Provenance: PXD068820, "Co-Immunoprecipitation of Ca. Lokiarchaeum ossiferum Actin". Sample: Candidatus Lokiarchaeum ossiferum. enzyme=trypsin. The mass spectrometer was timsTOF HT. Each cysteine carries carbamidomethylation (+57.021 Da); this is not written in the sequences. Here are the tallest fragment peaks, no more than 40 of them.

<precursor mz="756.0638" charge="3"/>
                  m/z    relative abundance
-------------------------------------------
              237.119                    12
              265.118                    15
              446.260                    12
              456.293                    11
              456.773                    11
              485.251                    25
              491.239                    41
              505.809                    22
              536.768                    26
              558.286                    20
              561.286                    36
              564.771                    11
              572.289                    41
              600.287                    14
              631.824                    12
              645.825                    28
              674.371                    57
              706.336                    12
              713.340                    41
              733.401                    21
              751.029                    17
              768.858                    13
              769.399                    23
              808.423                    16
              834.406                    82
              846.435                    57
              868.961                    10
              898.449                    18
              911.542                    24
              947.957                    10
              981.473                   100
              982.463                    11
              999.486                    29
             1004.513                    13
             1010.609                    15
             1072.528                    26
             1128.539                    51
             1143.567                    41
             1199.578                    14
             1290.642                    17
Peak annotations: y3 485.251, y8-H2O²⁺ 491.239, b9²⁺ 505.809, y9²⁺ 564.771, y6 769.399, y13²⁺ 808.423, y7 898.449, b8 911.542, y8-H2O 981.473, y8-NH3 982.463, y8 999.486, b9 1010.609, y9 1128.539
Hits: {"NIKPPTFLVQETEGNIFYR": "highly likely, 90%"}
Mods: none
Monoisotopic mass: 2265.1794 Da
Precursor mass error: -4.3 ppm
Matched intensity: 37%
Bonds covered: 8 of 18
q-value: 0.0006
Protein: 3-ketoacyl-CoA thiolase (NEF87_002423, A0ABY6HRK5)
Protein positions: 142-160
Protein's organism: Candidatus Lokiarchaeum
Measured neutral mass: 2265.170 Da